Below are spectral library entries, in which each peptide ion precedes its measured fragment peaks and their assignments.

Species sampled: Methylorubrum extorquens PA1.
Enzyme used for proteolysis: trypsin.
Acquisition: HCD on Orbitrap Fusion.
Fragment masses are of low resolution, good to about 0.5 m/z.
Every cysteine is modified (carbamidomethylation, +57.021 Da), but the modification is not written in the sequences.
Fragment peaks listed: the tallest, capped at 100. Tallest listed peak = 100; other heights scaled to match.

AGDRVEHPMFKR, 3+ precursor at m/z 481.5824
110.22	6	immonium H
129.20	21	b2
130.23	9	?
136.03	5	?
153.14	14	?
157.03	7	?
166.30	15	?
175.14	20	y1
201.06	8	?
223.73	5	?
265.35	7	?
286.20	5	y2-17
302.19	6	?
312.25	10	?
315.80	9	?
329.48	5	?
330.59	8	?
331.44	5	?
336.73	7	?
339.75	100	y5^2+
340.82	10	?
347.94	6	?
357.29	10	?
360.39	9	?
369.23	66	?
370.00	6	?
383.11	33	b7^2+
387.46	5	?
389.15	5	?
394.22	6	?
395.86	7	?
400.28	17	b4
408.11	11	?
412.96	8	?
421.58	10	?
422.71	7	?
423.71	10	?
430.56	9	?
431.67	9	b8^2+
433.28	6	?
444.05	5	?
445.76	11	?
446.78	9	?
448.05	6	?
450.20	37	y3
451.41	8	?
454.98	11	?
460.70	10	?
461.49	7	?
463.78	22	?
465.24	7	?
466.40	14	?
475.40	40	?
476.84	6	?
483.88	7	?
492.01	5	?
497.40	6	?
498.16	10	?
501.20	6	?
504.96	6	?
521.49	8	?
529.57	5	?
541.22	7	?
544.04	8	?
555.43	11	?
563.32	5	y4-18
569.82	9	?
571.03	7	?
575.35	8	?
576.55	11	?
578.44	5	?
581.37	29	y4
582.37	5	y4 iso1
585.28	8	?
590.21	6	?
591.39	5	?
593.24	5	?
600.35	15	y9^2+
601.36	9	?
611.57	8	?
612.49	9	?
619.40	5	?
620.41	5	?
625.21	6	?
628.38	22	b6
629.34	10	b6 iso1
642.73	6	?
643.66	15	?
654.97	7	?
664.55	5	?
666.28	7	?
678.30	48	y5
679.34	13	y5 iso1
691.40	8	?
692.58	7	?
713.53	7	?
737.52	15	?
738.45	6	?
765.46	53	b7
766.45	13	b7 iso1
Posterior probability: 99%

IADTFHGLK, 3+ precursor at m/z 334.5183
110.22	26	immonium H
115.03	9	?
120.18	62	immonium F
123.28	24	?
129.19	72	y1-18
130.12	83	?
141.19	100	?
142.14	12	?
143.24	44	?
144.20	28	?
147.10	71	y1
156.24	7	?
157.05	32	a2
158.11	7	?
159.04	34	?
159.97	8	?
166.03	9	?
171.16	14	?
175.12	15	?
184.21	20	?
185.17	11	?
187.12	35	?
189.06	36	?
195.17	47	?
199.14	9	?
202.09	20	?
202.99	15	?
217.04	9	?
219.09	16	?
221.21	37	?
226.08	16	?
227.48	19	?
242.04	12	?
244.10	32	?
245.06	17	?
257.13	9	?
260.11	18	y2
264.78	19	?
268.08	7	?
269.98	10	?
280.14	9	?
283.44	7	?
284.51	39	?
285.13	54	?
286.17	9	?
288.09	11	?
290.21	40	?
297.95	7	?
300.02	7	b3
301.26	23	y5^2+
302.16	16	?
308.21	26	?
312.16	10	?
317.14	70	y3
318.04	32	?
324.16	11	?
325.38	13	?
326.16	11	?
342.08	27	?
342.84	19	?
345.26	9	?
346.29	10	?
351.91	41	y6^2+
356.46	7	?
357.19	11	?
368.11	14	?
370.01	8	?
373.44	8	?
385.09	8	?
386.22	13	?
387.15	7	?
400.31	21	?
401.14	9	?
409.42	28	y7^2+
425.29	11	?
435.33	11	?
436.31	22	?
437.26	8	?
443.25	18	?
454.28	75	y4
455.26	38	?
456.21	7	?
473.32	11	?
493.43	16	?
494.23	10	?
501.23	7	?
528.40	11	?
530.41	10	?
556.43	15	?
558.16	19	?
566.36	11	?
601.36	45	y5
602.31	17	y5 iso1
653.38	8	?
671.43	11	?
684.38	8	?
702.46	33	y6
703.43	17	y6 iso1
799.60	9	?
818.55	10	?
Posterior probability: 99%

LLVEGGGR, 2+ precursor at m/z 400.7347
111.44	2	?
112.26	4	?
115.24	3	?
120.13	5	?
129.18	5	?
130.21	2	?
141.23	1	?
147.08	2	?
157.18	3	y1-18
158.06	4	?
169.08	3	?
172.09	4	?
175.16	12	y1
185.14	8	?
186.15	4	?
187.16	2	?
195.49	1	?
197.14	1	?
198.14	2	?
199.17	100	a2
200.26	7	?
201.20	13	?
207.46	2	?
213.15	2	?
214.86	2	?
227.08	43	b2
228.19	5	?
229.28	5	?
242.94	3	?
244.20	2	?
246.85	2	?
253.28	2	?
255.12	2	?
260.03	1	?
268.08	1	?
272.24	10	y3-17
278.94	2	?
281.07	2	?
282.08	1	?
284.18	2	?
286.14	2	?
287.45	5	?
288.16	4	?
289.18	5	y3
297.10	2	?
304.07	2	?
309.99	2	?
312.04	2	?
322.88	1	?
326.34	3	b3
327.25	2	?
329.21	5	y4-17
333.25	1	?
336.06	3	?
344.60	17	y7^2+
346.11	52	y4
347.06	6	?
350.64	1	?
355.49	1	?
378.40	2	?
384.13	3	?
392.35	3	?
411.28	3	?
417.38	2	?
419.24	4	?
427.12	1	?
428.30	3	?
436.09	2	?
443.01	2	?
457.15	7	?
458.25	7	y5-17
475.22	48	y5
476.24	7	y5 iso1
477.22	1	?
485.17	2	?
503.20	4	?
514.22	3	?
515.28	3	?
530.27	2	?
533.49	3	?
539.30	2	?
540.37	1	?
557.41	3	?
558.40	33	?
564.30	1	?
574.32	88	y6
575.33	29	y6 iso1
601.51	1	?
616.59	3	?
627.54	2	?
628.33	3	?
645.56	3	?
646.46	3	?
653.43	1	?
669.50	1	?
671.42	14	?
672.11	2	?
686.53	2	?
687.42	9	y7
688.46	9	?
Posterior probability: 99%